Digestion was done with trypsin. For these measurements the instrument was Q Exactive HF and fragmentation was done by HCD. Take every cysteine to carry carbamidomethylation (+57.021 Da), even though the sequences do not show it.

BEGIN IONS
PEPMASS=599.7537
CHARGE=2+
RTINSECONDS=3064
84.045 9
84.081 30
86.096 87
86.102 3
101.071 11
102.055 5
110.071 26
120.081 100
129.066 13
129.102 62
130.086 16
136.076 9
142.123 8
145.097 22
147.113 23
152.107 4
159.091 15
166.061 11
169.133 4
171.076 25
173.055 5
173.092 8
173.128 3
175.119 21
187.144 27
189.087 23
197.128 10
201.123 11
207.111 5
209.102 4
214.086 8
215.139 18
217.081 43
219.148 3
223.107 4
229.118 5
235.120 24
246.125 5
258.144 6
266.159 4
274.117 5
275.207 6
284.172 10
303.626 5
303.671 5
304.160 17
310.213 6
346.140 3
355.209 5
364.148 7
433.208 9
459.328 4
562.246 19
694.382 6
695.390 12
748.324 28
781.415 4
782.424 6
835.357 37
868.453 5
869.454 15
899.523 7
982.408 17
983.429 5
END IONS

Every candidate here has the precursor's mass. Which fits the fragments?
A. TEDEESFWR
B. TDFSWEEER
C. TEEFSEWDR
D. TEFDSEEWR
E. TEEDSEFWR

Best fit: B
Count of matched b and y ions: 1 for A, 8 for B, 1 for C, 1 for D and 1 for E.

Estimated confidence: confident, 99%
Explained peaks: 84.05 is imm(E-H2O); 102.06 is imm(E); 120.08 is imm(F); 159.09 is imm(W); 175.12 is y1; 189.09 is a2; 217.08 is b2; 304.16 is y2; 346.14 is b3-H2O; 364.15 is b3; 433.21 is y3; 562.25 is y4; 748.32 is y5; 835.36 is y6
Probably mixed in: LTISSPLEAHK (2+), giving 147.11 is y1; 215.14 is b2; 284.17 is y2; 355.21 is y3; 694.38 is y6; 781.42 is y7; 868.45 is y8